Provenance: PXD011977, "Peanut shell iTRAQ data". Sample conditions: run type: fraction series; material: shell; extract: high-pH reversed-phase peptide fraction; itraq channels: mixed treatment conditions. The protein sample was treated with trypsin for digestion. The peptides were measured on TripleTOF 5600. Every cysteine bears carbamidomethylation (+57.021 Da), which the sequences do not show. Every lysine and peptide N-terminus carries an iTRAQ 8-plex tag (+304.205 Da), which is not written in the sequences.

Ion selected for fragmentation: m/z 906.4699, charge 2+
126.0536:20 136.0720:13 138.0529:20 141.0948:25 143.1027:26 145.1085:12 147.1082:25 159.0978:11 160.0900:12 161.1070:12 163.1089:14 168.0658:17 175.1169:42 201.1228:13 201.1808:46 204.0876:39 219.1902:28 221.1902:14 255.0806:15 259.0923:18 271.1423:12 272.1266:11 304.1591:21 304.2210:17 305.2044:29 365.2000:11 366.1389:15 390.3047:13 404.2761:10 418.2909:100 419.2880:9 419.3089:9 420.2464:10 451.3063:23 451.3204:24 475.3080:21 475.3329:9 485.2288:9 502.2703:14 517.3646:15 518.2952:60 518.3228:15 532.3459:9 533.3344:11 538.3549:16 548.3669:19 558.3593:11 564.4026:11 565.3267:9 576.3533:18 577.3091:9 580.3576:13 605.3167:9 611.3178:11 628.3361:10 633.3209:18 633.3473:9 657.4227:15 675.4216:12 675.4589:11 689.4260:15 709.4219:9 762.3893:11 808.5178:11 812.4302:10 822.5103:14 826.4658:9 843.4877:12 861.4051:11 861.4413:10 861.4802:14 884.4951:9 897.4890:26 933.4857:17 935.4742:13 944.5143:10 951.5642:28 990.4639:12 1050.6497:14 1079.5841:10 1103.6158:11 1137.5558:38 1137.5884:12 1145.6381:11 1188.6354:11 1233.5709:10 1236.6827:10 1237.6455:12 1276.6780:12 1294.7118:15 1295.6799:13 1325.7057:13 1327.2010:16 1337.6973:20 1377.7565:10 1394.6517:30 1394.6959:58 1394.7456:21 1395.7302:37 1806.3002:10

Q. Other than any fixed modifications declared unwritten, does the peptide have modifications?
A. No, none to report.

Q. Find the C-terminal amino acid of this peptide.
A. Arginine, i.e. R.

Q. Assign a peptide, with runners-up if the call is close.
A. LGTVFEVEDTLER
Match probability: 0.99

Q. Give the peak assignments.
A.
| m/z | ion |
|---|---|
| 418.2909 | b1+ |
| 518.2952 | y4+ |
| 1394.6959 | y12+ |
| 175.1169 | y1+ |
| 1137.5558 | y9+ |
| 1395.7302 | b10+ |
| 951.5642 | b6+ |
| 897.4890 | p-H2O++ |
| 304.1591 | y2+ |
| 548.3669 | a3+ |
| 633.3209 | y5+ |
| 657.4227 | b4-H2O+ |
| 822.5103 | b5+ |
| 390.3047 | a1+ |
| 990.4639 | y8+ |
| 675.4216 | b4+ |
| 1276.6780 | b9-H2O+ |
| 558.3593 | b3-H2O+ |
| 861.4413 | y7+ |

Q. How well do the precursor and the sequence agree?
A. With a calculated m/z of 906.4883, the error comes to -20.2 ppm.